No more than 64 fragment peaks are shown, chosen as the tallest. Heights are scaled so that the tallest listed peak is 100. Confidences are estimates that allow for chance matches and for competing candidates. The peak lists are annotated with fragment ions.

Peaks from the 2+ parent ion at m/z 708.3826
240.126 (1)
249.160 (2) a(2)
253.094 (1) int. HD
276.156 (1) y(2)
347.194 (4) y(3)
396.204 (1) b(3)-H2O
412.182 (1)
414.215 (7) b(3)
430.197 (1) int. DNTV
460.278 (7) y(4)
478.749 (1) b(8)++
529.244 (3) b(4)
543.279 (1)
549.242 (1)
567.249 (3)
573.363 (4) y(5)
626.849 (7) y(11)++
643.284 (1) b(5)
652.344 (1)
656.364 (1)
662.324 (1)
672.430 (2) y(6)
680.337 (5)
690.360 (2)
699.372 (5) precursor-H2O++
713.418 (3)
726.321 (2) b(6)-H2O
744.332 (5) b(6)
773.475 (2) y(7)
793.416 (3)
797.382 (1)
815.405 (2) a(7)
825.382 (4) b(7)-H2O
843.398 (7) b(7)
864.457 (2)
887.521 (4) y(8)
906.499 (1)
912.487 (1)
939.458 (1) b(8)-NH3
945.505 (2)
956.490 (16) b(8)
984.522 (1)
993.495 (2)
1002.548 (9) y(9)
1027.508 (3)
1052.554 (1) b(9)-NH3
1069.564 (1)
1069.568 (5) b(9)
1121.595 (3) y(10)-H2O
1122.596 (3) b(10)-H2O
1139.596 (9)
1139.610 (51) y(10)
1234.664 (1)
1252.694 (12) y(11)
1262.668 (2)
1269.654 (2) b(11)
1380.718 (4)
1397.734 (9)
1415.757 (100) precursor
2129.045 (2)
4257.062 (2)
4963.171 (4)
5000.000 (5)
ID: YLHDNTVILAEK, probability 99%
Formula: C64H102N16O20
Share of listed intensity explained: 78%
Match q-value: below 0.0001
Precursor neutral mass: 1414.751 Da
Order taken from the database: none

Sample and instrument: Sampled organism(s): Adineta vaga. The sample: material: whole animal soluble protein extract. Peptides were produced with trypsin as the protease. MS used: timsTOF Pro.